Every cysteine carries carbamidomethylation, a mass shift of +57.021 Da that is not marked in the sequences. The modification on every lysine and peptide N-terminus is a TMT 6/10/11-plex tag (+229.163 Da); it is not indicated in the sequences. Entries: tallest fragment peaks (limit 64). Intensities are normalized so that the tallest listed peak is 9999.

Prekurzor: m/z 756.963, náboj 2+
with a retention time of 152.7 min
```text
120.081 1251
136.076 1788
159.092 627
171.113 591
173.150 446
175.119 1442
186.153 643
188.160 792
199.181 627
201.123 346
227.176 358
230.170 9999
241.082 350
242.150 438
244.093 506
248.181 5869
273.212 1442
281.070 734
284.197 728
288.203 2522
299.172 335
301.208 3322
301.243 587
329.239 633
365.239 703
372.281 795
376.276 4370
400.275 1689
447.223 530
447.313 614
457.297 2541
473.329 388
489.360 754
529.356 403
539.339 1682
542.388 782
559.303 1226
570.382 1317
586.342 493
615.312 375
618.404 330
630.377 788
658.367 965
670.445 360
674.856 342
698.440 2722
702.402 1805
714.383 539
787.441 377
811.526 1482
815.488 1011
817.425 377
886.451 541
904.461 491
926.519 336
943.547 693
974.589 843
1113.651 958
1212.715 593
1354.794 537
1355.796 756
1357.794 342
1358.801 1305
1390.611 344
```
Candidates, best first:
  AVGLQLYYK - 99%
Mods: only the fixed ones; Chemical formula: C67[13C]8H119N13[15N]2O17; Calculated mass: 1511.9117 Da; Share of listed intensity explained: 55%; Cleavages seen: 8 of 8; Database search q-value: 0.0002; Protein match: Serpin B10 (SERPINB10, P48595); Position in protein: 236-244; Precursor neutral mass: 1511.911 Da
Interpreted peaks:
```text
120.081 1251 "none"
136.076 1788 "immonium Y"
159.092 627 "none"
171.113 591 "none"
173.150 446 "none"
175.119 1442 "none"
186.153 643 "none"
188.160 792 "none"
199.181 627 "none"
201.123 346 "none"
227.176 358 "none"
230.170 9999 "intact tag"
241.082 350 "none"
242.150 438 "none"
244.093 506 "none"
248.181 5869 "none"
273.212 1442 "a1"
281.070 734 "none"
284.197 728 "none"
288.203 2522 "none"
299.172 335 "int. GLQ"
301.208 3322 "b1"
301.243 587 "none"
329.239 633 "none"
365.239 703 "none"
372.281 795 "a2"
376.276 4370 "y1"
400.275 1689 "b2"
447.223 530 "none"
447.313 614 "none"
457.297 2541 "b3"
473.329 388 "none"
489.360 754 "none"
529.356 403 "none"
539.339 1682 "y2"
542.388 782 "a4"
559.303 1226 "none"
570.382 1317 "b4"
586.342 493 "none"
615.312 375 "none"
618.404 330 "none"
630.377 788 "none"
658.367 965 "none"
670.445 360 "a5"
674.856 342 "none"
698.440 2722 "b5"
702.402 1805 "y3"
714.383 539 "none"
787.441 377 "none"
811.526 1482 "b6"
815.488 1011 "y4"
817.425 377 "none"
886.451 541 "none"
904.461 491 "none"
926.519 336 "y5-17"
943.547 693 "y5"
974.589 843 "b7"
1113.651 958 "y7"
1212.715 593 "y8"
1354.794 537 "none"
1355.796 756 "none"
1357.794 342 "none"
1358.801 1305 "none"
1390.611 344 "none"
```

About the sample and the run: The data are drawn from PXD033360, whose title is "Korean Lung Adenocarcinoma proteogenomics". This one is from Homo sapiens. Conditions of this sample: material: lung tissue; clinical group: never-smoker lung adenocarcinoma without EGFR or ALK alteration; extract: tryptic peptides, high-pH reversed-phase fraction, global proteome; fraction: 1. Digestion of the proteins employed trypsin. Spectra from Q Exactive, fragmentation method HCD.